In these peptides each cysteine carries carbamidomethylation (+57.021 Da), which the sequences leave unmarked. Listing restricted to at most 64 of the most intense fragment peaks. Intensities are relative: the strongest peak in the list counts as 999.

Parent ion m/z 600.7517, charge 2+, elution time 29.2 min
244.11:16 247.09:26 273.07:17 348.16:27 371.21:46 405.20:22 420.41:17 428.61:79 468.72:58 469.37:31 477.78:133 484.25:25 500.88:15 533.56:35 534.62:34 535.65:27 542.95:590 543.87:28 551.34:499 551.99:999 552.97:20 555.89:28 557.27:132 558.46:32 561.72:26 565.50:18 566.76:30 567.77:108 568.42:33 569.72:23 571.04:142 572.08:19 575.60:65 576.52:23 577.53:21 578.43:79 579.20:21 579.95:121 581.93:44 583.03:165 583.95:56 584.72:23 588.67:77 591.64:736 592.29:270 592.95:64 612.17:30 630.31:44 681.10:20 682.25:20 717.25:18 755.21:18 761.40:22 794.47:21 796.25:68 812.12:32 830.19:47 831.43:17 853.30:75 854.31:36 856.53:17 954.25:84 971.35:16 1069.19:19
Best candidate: MDTGPQSLS[Phospho]GK
Estimated probability: 0.99
Precursor error: -0.4 ppm | Intensity explained: 47% | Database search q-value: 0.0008 | Precursor neutral mass: 1199.489 Da | Order not shown by the fragments: M1-D2, P5-Q6, S9-K11
What each peak is:
244.11 16 n/a
247.09 26 b2
273.07 17 y3-H3PO4
348.16 27 b3
371.21 46 y3
405.20 22 b4
420.41 17 n/a
428.61 79 n/a
468.72 58 n/a
469.37 31 n/a
477.78 133 y9++
484.25 25 n/a
500.88 15 n/a
533.56 35 n/a
534.62 34 n/a
535.65 27 n/a
542.95 590 n/a
543.87 28 n/a
551.34 499 n/a
551.99 999 precursor-H3PO4++
552.97 20 n/a
555.89 28 n/a
557.27 132 n/a
558.46 32 n/a
561.72 26 n/a
565.50 18 n/a
566.76 30 n/a
567.77 108 n/a
568.42 33 n/a
569.72 23 n/a
571.04 142 y5
572.08 19 y5 isotope
575.60 65 n/a
576.52 23 n/a
577.53 21 n/a
578.43 79 n/a
579.20 21 n/a
579.95 121 n/a
581.93 44 n/a
583.03 165 n/a
583.95 56 n/a
584.72 23 n/a
588.67 77 n/a
591.64 736 precursor-H2O++
592.29 270 n/a
592.95 64 n/a
612.17 30 b6-H2O
630.31 44 b6
681.10 20 y6-H2O
682.25 20 n/a
717.25 18 b7
755.21 18 y8-H3PO4
761.40 22 n/a
794.47 21 n/a
796.25 68 y7
812.12 32 b8-H2O
830.19 47 b8
831.43 17 n/a
853.30 75 y8
854.31 36 y8 isotope
856.53 17 n/a
954.25 84 y9
971.35 16 y10-H3PO4
1069.19 19 n/a

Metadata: Sample: Mus musculus. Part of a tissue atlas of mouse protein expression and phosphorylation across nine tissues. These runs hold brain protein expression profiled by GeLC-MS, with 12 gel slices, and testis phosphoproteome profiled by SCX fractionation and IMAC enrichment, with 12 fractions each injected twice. The sample: run type: fraction series; material: testis; extract: phosphopeptides, SCX-IMAC enrichment; fraction: 4. Enzyme used for proteolysis: trypsin. Acquired on LTQ Orbitrap with CID. Fragment masses are of low resolution, good to about 0.5 m/z.